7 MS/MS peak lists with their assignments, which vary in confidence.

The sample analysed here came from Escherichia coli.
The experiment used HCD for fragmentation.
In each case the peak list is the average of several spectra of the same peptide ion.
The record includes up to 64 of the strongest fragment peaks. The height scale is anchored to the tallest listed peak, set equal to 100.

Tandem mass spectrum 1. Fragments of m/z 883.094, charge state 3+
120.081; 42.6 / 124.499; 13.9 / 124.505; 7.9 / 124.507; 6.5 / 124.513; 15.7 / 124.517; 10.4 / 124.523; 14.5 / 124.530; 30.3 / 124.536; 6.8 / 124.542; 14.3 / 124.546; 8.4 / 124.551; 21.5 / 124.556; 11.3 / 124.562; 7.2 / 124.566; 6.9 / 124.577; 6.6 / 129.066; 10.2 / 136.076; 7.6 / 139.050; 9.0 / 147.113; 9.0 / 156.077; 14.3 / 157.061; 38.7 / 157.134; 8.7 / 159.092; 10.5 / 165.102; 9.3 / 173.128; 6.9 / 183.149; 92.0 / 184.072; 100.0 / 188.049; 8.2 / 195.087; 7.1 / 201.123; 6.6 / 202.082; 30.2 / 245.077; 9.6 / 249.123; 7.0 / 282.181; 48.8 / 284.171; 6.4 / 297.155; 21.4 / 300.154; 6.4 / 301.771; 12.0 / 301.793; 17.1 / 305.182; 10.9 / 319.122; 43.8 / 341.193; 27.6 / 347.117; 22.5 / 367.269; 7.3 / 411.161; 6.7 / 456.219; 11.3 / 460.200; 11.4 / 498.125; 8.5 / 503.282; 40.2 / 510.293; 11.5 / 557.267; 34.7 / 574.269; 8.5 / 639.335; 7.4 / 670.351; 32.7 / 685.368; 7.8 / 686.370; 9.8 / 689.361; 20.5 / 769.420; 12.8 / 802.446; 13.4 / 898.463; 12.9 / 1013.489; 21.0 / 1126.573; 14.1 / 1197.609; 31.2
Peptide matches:
1) S(ph)IYFRRGS(ph)LPIALDEVITDGHK, probability 40%
2) S(ph)IY(ph)FRRGSLPIALDEVITDGHK, probability 30%
3) SIY(ph)FRRGS(ph)LPIALDEVITDGHK, probability 25%
The fragments leave the site open.
Organism: Escherichia coli
Ion assignments for the first candidate: 147.113 -> y1; 284.171 -> y2; 341.193 -> y3; 456.219 -> y4; 557.267 -> y5; 670.351 -> y6; 769.420 -> y7; 898.463 -> y8; 1013.489 -> y9; 1126.573 -> y10; 1197.609 -> y11; 282.181 -> int PIA; 300.154 -> int ALD; 411.161 -> int TDGH; 510.293 -> int PIALD; 639.335 -> int PIALDE; 120.081 -> immonium F; 136.076 -> immonium Y

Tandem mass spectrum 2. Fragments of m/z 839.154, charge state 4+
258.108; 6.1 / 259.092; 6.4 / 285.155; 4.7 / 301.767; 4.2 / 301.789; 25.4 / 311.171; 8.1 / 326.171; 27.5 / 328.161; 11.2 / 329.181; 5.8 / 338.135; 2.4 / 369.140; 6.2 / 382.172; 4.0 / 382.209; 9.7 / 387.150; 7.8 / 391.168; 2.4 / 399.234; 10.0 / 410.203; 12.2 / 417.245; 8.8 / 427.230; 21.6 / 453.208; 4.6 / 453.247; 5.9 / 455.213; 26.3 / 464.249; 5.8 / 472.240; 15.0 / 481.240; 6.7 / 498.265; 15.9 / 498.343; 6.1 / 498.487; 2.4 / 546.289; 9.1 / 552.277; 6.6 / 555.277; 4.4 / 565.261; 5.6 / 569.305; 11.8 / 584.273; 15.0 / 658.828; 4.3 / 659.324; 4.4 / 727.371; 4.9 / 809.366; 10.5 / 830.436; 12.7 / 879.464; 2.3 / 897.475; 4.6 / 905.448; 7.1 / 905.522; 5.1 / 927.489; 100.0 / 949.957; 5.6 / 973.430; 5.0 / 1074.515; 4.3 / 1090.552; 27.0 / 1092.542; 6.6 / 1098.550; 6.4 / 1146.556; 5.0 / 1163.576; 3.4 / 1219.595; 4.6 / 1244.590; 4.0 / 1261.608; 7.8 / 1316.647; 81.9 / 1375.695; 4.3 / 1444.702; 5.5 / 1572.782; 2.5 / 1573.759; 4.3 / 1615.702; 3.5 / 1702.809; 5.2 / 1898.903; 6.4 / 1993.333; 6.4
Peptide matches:
1) VAAGTGISNY(ph)INTIPVEEQPEYPGNLELER, probability 40%
2) VAAGTGISNYINT(ph)IPVEEQPEYPGNLELER, probability 20%
3) VAAGT(ph)GISNYINTIPVEEQPEYPGNLELER, probability 15%
4) VAAGTGIS(ph)NYINTIPVEEQPEYPGNLELER, probability 15%
The fragments leave the site open.
Organism: Escherichia coli
Ion assignments for the first candidate: 417.245 -> y3; 546.289 -> y4; 830.436 -> y7; 927.489 -> y8; 464.249 -> y8^2; 1090.552 -> y9; 1219.595 -> y10; 1316.647 -> y11; 658.828 -> y11^2; 1444.702 -> y12; 1573.759 -> y13; 1898.903 -> y16; 949.957 -> y16^2; 399.234 -> y3-18; 382.209 -> b5-18; 258.108 -> int EQ; 259.092 -> int EE; 285.155 -> int GNL; 311.171 -> int INT-18; 326.171 -> int PVE; 329.181 -> int INT; 369.140 -> int EEQ-18; 387.150 -> int EEQ; 455.213 -> int PVEE; 659.324 -> y11^2+i

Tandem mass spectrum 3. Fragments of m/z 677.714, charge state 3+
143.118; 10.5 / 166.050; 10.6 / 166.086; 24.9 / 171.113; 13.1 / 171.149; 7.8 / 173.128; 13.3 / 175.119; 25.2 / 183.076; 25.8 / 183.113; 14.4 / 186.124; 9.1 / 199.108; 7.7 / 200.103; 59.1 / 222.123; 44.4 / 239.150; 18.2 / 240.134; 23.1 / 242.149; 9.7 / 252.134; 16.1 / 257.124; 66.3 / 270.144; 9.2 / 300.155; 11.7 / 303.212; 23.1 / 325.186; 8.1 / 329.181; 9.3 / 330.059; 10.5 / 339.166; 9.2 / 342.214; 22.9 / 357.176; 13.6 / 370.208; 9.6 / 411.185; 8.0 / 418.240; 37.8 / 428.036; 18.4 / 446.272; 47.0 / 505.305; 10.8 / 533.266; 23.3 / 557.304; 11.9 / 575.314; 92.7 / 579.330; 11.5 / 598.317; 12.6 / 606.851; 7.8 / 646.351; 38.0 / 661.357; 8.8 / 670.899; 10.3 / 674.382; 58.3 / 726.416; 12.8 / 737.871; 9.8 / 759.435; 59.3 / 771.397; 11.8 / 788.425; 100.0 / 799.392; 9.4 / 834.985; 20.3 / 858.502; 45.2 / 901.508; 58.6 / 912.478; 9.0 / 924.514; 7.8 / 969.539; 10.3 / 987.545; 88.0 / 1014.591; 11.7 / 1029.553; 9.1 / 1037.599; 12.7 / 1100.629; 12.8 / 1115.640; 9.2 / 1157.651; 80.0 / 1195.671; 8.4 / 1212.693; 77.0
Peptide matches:
1) M(ox)SKSLQKPTILNVETVAR, probability 99%
Mods: oxidation on M1; Backbone bonds with an ion: 11 of 17; Organism: Escherichia coli
Ion assignments: 175.119 -> y1; 446.272 -> y4; 575.314 -> y5; 674.382 -> y6; 788.425 -> y7; 901.508 -> y8; 1014.591 -> y9; 1115.640 -> y10; 1212.693 -> y11; 606.851 -> y11^2; 670.899 -> y12^2; 834.985 -> y15^2; 557.304 -> y5-18; 329.181 -> y6-17^2; 771.397 -> y7-17; 1195.671 -> y11-17; 726.416 -> y13-17^2

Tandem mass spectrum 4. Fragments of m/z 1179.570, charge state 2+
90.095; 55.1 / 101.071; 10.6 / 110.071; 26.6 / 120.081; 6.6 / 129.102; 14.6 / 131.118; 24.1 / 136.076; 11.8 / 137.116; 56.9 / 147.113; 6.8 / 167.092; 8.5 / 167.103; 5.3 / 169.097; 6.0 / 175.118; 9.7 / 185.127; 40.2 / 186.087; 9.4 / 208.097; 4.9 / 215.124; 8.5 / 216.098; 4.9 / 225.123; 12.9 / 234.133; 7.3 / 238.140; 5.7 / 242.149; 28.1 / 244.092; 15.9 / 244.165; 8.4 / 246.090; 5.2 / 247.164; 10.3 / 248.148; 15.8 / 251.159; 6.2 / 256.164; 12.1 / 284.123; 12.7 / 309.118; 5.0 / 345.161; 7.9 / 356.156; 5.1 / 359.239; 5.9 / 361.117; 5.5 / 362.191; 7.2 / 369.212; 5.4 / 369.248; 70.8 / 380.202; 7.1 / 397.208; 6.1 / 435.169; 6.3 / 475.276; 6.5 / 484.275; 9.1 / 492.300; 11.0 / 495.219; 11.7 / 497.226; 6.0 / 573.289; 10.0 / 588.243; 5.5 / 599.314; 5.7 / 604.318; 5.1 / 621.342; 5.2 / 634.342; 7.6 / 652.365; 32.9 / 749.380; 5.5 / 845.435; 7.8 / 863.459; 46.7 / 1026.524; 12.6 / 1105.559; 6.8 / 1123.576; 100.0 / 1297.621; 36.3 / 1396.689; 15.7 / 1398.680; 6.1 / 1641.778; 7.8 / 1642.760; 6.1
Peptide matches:
1) LQKNECQVM(cam)PYPNPAD(cam)IAR(cam), probability 30%
2) LQK(cam)NECQVM(cam)PYPNPADIAR(cam), probability 15%
3) LQKNE(cam)CQVM(cam)PYPNPADIAR(cam), probability 10%
4) another sequence or form, probability 45%
The fragments leave the site open.
Ion assignments for the first candidate: 1642.760 -> y13; 242.149 -> b2; 484.275 -> b4; 1398.680 -> y11-17; 749.380 -> y12-17^2; 225.123 -> b2-17; 101.071 -> immonium Q; 136.076 -> immonium Y

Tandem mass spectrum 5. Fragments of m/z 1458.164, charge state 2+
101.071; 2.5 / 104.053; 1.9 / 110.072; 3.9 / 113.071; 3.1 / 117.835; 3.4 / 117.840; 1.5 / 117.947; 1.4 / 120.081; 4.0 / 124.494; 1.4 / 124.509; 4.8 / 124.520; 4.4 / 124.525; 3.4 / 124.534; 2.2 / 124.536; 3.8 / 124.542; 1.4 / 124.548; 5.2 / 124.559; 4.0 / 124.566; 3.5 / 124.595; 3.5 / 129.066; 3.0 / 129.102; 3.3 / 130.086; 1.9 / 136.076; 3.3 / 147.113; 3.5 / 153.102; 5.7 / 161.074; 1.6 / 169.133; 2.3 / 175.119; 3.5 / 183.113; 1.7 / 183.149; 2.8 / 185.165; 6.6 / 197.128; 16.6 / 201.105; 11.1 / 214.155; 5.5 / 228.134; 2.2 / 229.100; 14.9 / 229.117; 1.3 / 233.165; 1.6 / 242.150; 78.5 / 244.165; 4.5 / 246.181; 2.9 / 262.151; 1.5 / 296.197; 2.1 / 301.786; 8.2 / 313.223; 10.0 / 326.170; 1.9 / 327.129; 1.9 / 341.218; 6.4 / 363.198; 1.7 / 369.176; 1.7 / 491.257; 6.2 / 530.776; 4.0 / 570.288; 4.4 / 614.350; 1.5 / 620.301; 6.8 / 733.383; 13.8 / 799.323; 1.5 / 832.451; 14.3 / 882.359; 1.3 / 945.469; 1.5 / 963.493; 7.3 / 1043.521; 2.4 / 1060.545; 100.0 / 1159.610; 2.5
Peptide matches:
1) S(ph)YSGERDNFAPHMALVPMVIEQTSR, probability 70%
2) SYS(ph)GERDNFAPHMALVPMVIEQTSR, probability 15%
3) another sequence or form, probability 15%
The fragments leave the site open.
Organism: Escherichia coli
Ion assignments for the first candidate: 175.119 -> y1; 262.151 -> y2; 363.198 -> y3; 491.257 -> y4; 620.301 -> y5; 733.383 -> y6; 832.451 -> y7; 963.493 -> y8; 1060.545 -> y9; 1159.610 -> y10; 1043.521 -> y9-17; 570.288 -> int PMVIE; 101.071 -> immonium Q; 104.053 -> immonium M; 110.072 -> immonium H; 120.081 -> immonium F; 136.076 -> immonium Y

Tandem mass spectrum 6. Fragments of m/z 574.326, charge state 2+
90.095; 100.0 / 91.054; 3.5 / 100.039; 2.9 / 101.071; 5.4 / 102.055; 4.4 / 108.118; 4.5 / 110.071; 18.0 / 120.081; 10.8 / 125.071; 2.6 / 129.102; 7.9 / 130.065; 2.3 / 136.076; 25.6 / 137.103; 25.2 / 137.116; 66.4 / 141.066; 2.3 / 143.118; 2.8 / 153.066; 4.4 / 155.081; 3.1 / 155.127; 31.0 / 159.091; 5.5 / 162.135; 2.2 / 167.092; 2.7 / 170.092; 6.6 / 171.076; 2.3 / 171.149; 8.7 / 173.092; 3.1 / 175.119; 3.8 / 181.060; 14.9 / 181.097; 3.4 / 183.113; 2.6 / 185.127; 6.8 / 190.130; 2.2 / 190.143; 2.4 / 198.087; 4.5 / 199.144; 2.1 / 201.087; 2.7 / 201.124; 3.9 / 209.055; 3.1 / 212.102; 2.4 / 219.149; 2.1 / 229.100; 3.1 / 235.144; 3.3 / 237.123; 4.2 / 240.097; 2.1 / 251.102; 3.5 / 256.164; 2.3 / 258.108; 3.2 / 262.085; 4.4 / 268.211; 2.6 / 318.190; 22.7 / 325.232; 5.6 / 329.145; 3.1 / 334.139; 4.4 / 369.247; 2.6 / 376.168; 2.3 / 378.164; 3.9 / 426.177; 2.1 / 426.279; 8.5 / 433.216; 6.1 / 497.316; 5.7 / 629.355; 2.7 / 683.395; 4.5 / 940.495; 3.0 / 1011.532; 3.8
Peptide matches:
1) K(+8)AEQWATGLK(+8), probability 90%
Mods: a heavy SILAC label on K1 and a heavy SILAC label on K10; Backbone bonds with an ion: 8 of 9; Organism: Escherichia coli
Ion assignments: 155.127 -> y1; 268.211 -> y2; 325.232 -> y3; 426.279 -> y4; 497.316 -> y5; 683.395 -> y6; 940.495 -> y8; 1011.532 -> y9; 137.116 -> y1-18; 190.143 -> b2-18; 101.071 -> immonium Q; 102.055 -> immonium E; 159.091 -> immonium W

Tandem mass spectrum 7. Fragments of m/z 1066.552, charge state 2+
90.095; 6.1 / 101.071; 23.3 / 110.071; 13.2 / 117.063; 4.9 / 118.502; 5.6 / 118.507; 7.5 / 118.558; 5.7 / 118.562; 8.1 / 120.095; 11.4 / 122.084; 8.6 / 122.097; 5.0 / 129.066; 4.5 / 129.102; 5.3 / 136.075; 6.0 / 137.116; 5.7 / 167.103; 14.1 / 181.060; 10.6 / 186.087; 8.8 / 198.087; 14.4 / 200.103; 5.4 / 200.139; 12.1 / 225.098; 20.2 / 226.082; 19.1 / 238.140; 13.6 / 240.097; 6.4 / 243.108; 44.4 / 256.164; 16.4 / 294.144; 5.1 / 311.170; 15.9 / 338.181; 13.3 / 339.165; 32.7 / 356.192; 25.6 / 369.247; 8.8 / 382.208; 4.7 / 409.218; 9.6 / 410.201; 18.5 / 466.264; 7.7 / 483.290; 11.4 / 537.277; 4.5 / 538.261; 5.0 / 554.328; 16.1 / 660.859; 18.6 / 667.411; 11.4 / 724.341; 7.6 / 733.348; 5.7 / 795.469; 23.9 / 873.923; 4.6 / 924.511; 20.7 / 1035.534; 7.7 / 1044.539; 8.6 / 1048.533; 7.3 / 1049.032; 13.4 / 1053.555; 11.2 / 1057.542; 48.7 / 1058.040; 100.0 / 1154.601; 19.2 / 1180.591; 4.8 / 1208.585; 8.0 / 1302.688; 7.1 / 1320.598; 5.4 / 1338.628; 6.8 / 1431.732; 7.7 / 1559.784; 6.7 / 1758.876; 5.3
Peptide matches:
1) QNLAQQER(+10)TEEQLANIAR(+10), probability 99%
Mods: a heavy SILAC label on R8 and a heavy SILAC label on R18; Backbone bonds with an ion: 12 of 17; Organism: Escherichia coli
Ion assignments: 256.164 -> y2; 369.247 -> y3; 483.290 -> y4; 554.328 -> y5; 667.411 -> y6; 795.469 -> y7; 924.511 -> y8; 1053.555 -> y9; 1154.601 -> y10; 660.859 -> y11^2; 243.108 -> b2; 356.192 -> b3; 1208.585 -> b10; 733.348 -> b12^2; 466.264 -> y4-17; 1035.534 -> y9-18; 1302.688 -> y11-18; 1431.732 -> y12-18; 225.098 -> b2-18; 226.082 -> b2-17; 338.181 -> b3-18; 339.165 -> b3-17; 409.218 -> b4-18; 410.201 -> b4-17; 537.277 -> b5-18; 538.261 -> b5-17; 1320.598 -> b11-17; 724.341 -> b12-18^2; 873.923 -> b15-17^2; 101.071 -> a1; 1180.591 -> a10; 1057.542 -> precursor-18^2; 1058.040 -> precursor-17^2; 186.087 -> int AN; 200.103 -> int AQ